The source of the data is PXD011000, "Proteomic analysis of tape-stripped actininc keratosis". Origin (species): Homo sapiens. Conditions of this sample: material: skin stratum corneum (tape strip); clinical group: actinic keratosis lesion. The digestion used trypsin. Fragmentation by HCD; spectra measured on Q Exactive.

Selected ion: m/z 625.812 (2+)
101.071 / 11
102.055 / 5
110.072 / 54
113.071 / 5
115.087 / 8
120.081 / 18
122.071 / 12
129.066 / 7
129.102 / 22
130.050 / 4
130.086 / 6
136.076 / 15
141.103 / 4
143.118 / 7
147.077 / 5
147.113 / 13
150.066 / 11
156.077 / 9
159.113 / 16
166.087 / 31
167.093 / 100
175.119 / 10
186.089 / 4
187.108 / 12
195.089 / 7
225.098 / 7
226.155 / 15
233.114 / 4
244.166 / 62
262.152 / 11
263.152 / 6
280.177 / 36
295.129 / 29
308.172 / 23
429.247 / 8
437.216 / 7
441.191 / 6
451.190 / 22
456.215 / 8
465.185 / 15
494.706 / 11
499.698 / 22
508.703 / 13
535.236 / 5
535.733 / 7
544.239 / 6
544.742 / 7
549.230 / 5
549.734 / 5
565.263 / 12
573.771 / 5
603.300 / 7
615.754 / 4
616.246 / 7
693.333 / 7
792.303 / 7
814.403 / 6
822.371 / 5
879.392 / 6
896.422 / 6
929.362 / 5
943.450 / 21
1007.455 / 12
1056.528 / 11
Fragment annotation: y1 = 147.11 | y2 = 244.17 | y4 = 429.25 | y7 = 814.40 | y8 = 943.45 | y9 = 1056.53 | b2 = 308.17 | b3 = 437.22 | b5 = 693.33 | b6 = 822.37 | b7 = 879.39 | b8 = 1007.46 | y1-H2O = 129.10 | y1-NH3 = 130.09 | y2-H2O = 226.16 | b9-NH3 2+ = 544.24 | a1 = 167.09 | a2 = 280.18 | internal-GQ = 186.09 | imm(Q) = 101.07 | imm(E) = 102.06 | imm(H) = 110.07 | b9-NH3 2+ isotope = 544.74
Likeliest peptide: H[+57.0215]LEQQEGQPK
Confidence: tentative
Could also be: [+57.0215]-HLEQQEGQPK (doubtful)
Protein's organism: Homo sapiens
Precursor neutral mass: 1249.609 Da